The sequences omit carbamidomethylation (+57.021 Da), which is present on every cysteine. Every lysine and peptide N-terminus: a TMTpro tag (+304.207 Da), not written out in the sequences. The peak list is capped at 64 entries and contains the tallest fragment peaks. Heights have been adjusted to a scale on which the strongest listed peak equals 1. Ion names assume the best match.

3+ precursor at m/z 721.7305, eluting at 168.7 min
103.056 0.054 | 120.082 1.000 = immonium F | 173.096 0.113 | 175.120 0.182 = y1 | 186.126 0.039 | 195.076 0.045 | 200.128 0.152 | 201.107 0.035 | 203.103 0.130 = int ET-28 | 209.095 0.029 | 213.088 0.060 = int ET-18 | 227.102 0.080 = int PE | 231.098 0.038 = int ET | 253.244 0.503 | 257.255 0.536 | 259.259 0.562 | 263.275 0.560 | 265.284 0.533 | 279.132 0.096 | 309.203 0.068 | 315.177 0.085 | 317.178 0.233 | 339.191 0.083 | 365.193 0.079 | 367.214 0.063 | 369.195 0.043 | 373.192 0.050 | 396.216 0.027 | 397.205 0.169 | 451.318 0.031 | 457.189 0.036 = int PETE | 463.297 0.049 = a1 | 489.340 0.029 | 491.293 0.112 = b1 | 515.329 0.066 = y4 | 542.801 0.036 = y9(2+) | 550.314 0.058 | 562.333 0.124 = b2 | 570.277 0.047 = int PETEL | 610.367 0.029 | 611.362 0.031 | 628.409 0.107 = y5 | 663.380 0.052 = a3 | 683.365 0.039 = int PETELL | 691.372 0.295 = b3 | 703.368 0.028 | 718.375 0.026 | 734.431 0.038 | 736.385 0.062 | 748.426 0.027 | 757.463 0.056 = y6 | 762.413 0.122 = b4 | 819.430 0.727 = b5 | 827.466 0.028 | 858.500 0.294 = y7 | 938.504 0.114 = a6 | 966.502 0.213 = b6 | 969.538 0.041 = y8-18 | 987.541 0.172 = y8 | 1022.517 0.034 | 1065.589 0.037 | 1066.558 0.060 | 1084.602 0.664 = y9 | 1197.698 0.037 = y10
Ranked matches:
#1 WAEAGFLPETELLNLR, probability 99%
Mods: only the fixed ones | Monoisotopic mass: 2162.1696 Da | Neutral mass: 2162.170 Da | Peptide ends: one end was not made by the enzyme | Residues the ladder does not order: L13-L15

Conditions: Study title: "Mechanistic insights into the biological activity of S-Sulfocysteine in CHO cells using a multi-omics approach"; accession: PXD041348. Species: Cricetulus griseus. Experimental condition: run type: fraction series; strain: CHO-K1 GS; material: cells; extract: tryptic peptides, high pH reversed-phase fraction; fraction: fraction 3. Proteins were digested with trypsin. Spectra from timsTOF Pro.